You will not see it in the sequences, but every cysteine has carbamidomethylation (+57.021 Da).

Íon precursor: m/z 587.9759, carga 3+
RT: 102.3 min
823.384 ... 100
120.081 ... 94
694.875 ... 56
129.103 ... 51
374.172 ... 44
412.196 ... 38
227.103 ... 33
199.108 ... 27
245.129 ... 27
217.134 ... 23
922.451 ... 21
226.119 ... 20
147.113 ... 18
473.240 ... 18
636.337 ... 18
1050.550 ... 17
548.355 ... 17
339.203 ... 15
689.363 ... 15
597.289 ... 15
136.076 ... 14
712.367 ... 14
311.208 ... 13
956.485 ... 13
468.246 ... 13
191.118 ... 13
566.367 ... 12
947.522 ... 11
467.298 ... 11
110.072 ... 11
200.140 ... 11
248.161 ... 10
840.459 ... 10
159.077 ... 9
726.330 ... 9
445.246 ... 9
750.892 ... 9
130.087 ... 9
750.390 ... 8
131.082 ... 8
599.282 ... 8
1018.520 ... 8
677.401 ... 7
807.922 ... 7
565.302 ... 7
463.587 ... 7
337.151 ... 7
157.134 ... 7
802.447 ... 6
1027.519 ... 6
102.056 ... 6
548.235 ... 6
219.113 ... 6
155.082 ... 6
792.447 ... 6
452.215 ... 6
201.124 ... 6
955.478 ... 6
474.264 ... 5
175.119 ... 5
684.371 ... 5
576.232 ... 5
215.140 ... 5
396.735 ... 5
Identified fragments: {"102.056": "imm E", "120.081": "imm F", "129.103": "y1-18", "130.087": "y1-17", "136.076": "imm Y", "147.113": "y1", "155.082": "internal PG", "199.108": "internal PE-28", "217.134": "a2", "226.119": "internal PGA", "227.103": "internal PE", "245.129": "b2", "248.161": "y2", "339.203": "internal PGAI", "374.172": "b3", "412.196": "y7^2", "452.215": "internal PEPGA", "463.587": "y13^3", "467.298": "internal PGAIK", "468.246": "y4", "565.302": "internal PEPGAI", "566.367": "internal PGAIKV", "576.232": "internal PEQ(+0.98)GY", "597.289": "y5", "599.282": "b6", "684.371": "a7", "694.875": "y13^2", "712.367": "b7", "726.330": "y6", "750.390": "y14-18^2", "750.892": "y14-18^2 13C", "807.922": "y15^2", "823.384": "y7", "840.459": "b8", "922.451": "y8", "1050.550": "y9"}
Match: FPEPGAIKVPEQ(+0.98)GYTK - 0.99
PTMs: deamidation on Q12
Calculated monoisotopic mass: 1760.8985 Da
Error: +4.2 ppm
Matched intensity: 75%
Taxon: Homo sapiens

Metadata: The sample was prepared from Homo sapiens. Experimental condition: material: stimulated saliva; extract: LysC and trypsin digest; method: nano-LC C18 reversed phase, Q Exactive HF, top12 DDA HCD. Cleaved with trypsin. Precursor fragmentation: HCD.